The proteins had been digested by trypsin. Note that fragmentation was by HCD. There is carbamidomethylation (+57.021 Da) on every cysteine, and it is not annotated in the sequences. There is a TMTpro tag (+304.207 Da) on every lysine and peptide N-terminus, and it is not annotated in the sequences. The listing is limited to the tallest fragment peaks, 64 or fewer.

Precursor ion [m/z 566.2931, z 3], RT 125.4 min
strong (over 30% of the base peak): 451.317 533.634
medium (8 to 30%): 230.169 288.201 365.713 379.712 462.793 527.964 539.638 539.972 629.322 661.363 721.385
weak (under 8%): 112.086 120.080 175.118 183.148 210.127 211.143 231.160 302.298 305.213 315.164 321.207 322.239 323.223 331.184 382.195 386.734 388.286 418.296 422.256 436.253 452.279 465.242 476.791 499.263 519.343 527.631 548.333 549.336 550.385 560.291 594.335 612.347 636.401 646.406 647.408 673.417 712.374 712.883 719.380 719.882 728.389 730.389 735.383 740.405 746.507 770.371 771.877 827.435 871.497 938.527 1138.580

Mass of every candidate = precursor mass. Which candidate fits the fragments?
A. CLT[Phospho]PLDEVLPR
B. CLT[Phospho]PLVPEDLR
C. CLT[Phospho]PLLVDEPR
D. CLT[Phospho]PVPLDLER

B, namely CLT[Phospho]PLVPEDLR. Matching b and y ions: 4 for A, 7 for B, 4 for C and 3 for D.

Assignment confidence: almost certain, 99%
Fragment matches: 175.118 is y1 +R, 288.201 is y2 +L, 629.322 is y5 +PED, 315.164 is y5²⁺, 728.389 is y6 +V, 938.527 is y8 +PL, 465.242 is b1 +C, 661.363 is b3-H3PO4, 871.497 is b5-H3PO4, 533.634 is prec-H3PO4³⁺, 560.291 is prec-H2O³⁺, 112.086 is R-NH3 immonium, 305.213 is cleaved tag